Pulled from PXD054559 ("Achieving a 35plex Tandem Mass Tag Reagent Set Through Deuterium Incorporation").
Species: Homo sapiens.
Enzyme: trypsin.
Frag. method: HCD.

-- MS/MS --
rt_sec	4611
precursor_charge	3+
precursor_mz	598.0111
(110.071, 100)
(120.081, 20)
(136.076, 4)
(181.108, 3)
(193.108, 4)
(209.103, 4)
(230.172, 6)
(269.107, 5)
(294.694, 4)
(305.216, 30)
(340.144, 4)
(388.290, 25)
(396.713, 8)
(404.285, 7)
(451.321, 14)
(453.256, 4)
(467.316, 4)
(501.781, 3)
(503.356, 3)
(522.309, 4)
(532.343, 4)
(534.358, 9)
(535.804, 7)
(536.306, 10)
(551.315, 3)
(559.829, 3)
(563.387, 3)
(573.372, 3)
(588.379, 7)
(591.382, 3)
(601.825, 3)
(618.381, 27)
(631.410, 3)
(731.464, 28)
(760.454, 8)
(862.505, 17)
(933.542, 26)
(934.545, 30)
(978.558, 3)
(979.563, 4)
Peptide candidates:
* [TMTpro]-VVDLMAHMAS[Dehydrated]K[TMTpro] (confidence 85%)
PTMs: a TMTpro tag on the N-terminus, dehydration on S10 and a TMTpro tag on K11 | Molecular formula: C67[13C]14H136N16[15N]4O20S2 | Cleavages seen: 9 of 10 | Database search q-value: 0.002 | From protein: Glyceraldehyde-3-phosphate dehydrogenase (GAPDH, P04406) | Species: Homo sapiens | Precursor neutral mass: 1791.011 Da
Annotation: 110.071 immonium H | 181.108 AH-CO internal | 209.103 AH internal | 269.107 HM internal | 305.216 cleaved tag | 340.144 MAH internal | 404.285 b1 | 451.321 y1 | 503.356 b2 | 535.804 b7++ | 573.372 y3-H2O | 591.382 y3 | 618.381 b3 | 731.464 b4 | 862.505 b5 | 933.542 b6 | 934.545 b6 M+1